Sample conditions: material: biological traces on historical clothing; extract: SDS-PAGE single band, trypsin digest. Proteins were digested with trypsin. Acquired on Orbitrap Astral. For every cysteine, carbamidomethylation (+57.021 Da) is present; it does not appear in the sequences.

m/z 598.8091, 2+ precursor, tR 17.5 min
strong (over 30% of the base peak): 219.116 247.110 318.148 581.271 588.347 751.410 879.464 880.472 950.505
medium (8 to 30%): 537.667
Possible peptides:
  M(+15.99)VAQYTIAGAR, high
Chemical formula: C51H85N15O16S
Bonds covered: 4 of 10
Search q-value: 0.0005
Order not fixed by the main ion series: M1-V2, T6-R11
Ion assignments: 588.347 [y6], 751.410 [y7], 879.464 [y8], 950.505 [y9], 247.110 [b2], 318.148 [b3], 219.116 [a2], 880.472 [y8 13C]